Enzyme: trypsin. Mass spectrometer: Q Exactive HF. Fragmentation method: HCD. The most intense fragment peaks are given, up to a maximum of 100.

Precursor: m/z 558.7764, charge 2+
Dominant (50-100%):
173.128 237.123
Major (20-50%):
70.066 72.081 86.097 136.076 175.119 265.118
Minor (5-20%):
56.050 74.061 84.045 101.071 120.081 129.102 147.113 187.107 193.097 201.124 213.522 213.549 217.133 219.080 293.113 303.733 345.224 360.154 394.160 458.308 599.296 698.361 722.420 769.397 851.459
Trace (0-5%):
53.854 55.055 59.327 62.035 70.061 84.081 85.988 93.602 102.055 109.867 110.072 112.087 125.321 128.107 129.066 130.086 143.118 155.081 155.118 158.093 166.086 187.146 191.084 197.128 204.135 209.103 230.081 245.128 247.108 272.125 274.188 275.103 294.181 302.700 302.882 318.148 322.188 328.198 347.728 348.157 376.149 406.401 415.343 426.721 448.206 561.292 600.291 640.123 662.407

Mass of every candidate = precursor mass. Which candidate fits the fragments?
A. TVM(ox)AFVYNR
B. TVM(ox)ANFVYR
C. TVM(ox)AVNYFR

Option C: TVM(ox)AVNYFR. Number of matched b and y ions: 5 for A, 5 for B and 7 for C.

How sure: good, 90%
Annotation:
* 72.081 = immonium V
* 74.061 = a1
* 112.087 = immonium R-17
* 120.081 = immonium F
* 136.076 = immonium Y
* 158.093 = y1-17
* 173.128 = a2
* 175.119 = y1
* 201.124 = b2
* 318.148 = internal VM(ox)A
* 322.188 = y2
* 348.157 = b3
* 599.296 = y4
* 698.361 = y5
* 769.397 = y6
Looks chimeric with: TYEYTIAVR [z=2] - b2 265.118, y2 274.188, y3 345.224, b3 394.160, y4 458.308, y6 722.420, y7 851.459